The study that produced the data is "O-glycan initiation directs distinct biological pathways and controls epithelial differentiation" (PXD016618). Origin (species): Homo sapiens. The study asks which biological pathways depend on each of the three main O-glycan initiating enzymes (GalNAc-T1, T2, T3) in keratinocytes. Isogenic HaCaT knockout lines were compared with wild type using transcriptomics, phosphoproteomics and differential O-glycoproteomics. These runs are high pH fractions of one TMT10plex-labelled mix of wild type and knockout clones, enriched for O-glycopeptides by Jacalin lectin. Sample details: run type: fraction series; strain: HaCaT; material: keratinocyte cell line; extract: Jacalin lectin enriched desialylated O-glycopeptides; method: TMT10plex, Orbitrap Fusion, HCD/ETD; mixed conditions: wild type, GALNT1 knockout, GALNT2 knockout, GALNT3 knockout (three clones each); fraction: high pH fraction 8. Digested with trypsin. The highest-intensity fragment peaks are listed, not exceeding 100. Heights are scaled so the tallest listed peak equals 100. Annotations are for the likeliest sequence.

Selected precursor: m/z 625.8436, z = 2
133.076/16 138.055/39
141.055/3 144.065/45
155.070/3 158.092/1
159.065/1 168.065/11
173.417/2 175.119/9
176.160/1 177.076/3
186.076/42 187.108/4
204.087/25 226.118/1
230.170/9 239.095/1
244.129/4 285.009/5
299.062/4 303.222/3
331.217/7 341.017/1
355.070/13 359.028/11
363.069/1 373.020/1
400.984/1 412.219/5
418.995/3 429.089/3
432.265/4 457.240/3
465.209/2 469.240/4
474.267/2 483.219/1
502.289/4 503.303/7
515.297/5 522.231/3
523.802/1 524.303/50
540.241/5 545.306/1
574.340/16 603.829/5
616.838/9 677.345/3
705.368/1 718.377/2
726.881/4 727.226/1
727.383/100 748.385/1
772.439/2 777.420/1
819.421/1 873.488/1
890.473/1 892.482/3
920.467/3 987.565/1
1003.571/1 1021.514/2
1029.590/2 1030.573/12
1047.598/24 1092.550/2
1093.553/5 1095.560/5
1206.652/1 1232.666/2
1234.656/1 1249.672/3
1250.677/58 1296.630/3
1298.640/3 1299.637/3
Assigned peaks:
175.119  y(1) +R
474.267  y(4) +PTT
545.306  y(5) +A
331.217  b(1) +(+229.16)-T
432.265  b(2) +T
503.303  b(3) +A
574.340  b(4) +A
772.439  b(6) +PT
873.488  b(7) +T
158.092  y(1)-NH3
457.240  y(4)-NH3
303.222  a(1)
138.055  oxonium HexNAc fragment
144.065  oxonium HexNAc fragment
168.065  oxonium HexNAc-2H2O
186.076  oxonium HexNAc-H2O
204.087  oxonium HexNAc
524.303  Y0²⁺
1047.598  Y0
1250.677  Y1
226.118  int(TAA-H2O)
244.129  int(TAA)
230.170  whole tag
Likeliest peptide: (+229.16)-TTAAPTTR and O-linked sugar of composition HexNAc1 (+203.079 Da), position not fixed by the fragments (probable)
Measured neutral mass: 1249.673 Da